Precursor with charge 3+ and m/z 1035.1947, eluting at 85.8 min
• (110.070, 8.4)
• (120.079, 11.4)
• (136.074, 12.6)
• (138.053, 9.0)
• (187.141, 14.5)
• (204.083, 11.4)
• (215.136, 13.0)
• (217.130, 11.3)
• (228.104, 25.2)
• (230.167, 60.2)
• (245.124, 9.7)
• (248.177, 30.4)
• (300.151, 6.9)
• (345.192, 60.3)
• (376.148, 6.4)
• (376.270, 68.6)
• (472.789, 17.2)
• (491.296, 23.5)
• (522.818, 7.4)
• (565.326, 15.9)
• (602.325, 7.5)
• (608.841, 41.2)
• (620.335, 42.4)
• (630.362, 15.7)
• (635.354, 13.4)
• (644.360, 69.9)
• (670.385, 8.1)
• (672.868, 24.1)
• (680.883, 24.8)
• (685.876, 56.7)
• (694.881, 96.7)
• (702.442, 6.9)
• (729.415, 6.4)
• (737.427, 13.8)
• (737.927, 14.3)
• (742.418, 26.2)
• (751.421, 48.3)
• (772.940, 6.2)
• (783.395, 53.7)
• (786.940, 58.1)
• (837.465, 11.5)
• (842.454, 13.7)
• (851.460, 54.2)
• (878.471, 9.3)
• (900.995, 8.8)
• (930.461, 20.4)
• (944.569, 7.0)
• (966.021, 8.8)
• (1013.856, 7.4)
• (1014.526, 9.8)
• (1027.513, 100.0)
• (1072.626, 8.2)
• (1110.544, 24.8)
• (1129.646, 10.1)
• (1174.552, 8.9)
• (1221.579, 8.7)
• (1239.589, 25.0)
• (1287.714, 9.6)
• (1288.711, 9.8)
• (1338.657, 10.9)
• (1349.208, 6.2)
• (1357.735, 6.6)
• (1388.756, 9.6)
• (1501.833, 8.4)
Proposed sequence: [+229.1629]-N[+0.9840]K[+229.1629]LEGAGSATIAEVEM[+15.9949]PFYEDK[+229.1629]
How sure: 0.99
PTMs: a TMT 6/10/11-plex tag on the N-terminus, deamidation on N1, a TMT 6/10/11-plex tag on K2, oxidation on M16 and a TMT 6/10/11-plex tag on K22; Elemental formula: C129[13C]12H222N27[15N]3O45S; Share of listed intensity explained: 82%; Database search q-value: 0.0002; From protein: Microtubule-associated protein 2 (Map2, P20357); Species: Mus musculus; Order not shown by the fragments: L3-E4, G5-A6
Marked peaks:
120.079 Imm-F
136.074 Imm-Y
187.141 internal TI-28
215.136 internal TI
217.130 internal PF-28
230.167 tag ion
245.124 internal PF
300.151 internal LEG
345.192 b1
376.148 internal VEM[+15.9949]
376.270 y1
472.789 b4^2
491.296 y2
565.326 b7^2
602.325 y3-18
608.841 b8^2
620.335 y3
635.354 b9-18^2
644.360 b9^2
685.876 b10-18^2
694.881 b10^2
702.442 b2
742.418 b11-18^2
751.421 b11^2
783.395 y4
786.940 b12^2
842.454 b13-18^2
851.460 b13^2
900.995 b14^2
930.461 y5
944.569 b4
1013.856 precursor-64^3
1027.513 y6
1072.626 b6
1110.544 y7-64
1129.646 b7
1174.552 y7
1239.589 y8-64
1287.714 b9
1288.711 b9 iso1
1338.657 y9-64
1388.756 b10
1501.833 b11

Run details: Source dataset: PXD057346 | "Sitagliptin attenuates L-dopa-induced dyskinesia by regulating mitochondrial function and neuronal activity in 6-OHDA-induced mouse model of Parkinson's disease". Source species: Mus musculus. Experimental condition: run type: fraction series; material: striatum; mixed conditions: vehicle + L-dopa and sitagliptin + L-dopa; fraction: fraction 09. For digestion, trypsin was used. The mass spectrometer used was Orbitrap Exploris 240, with HCD as the fragmentation method.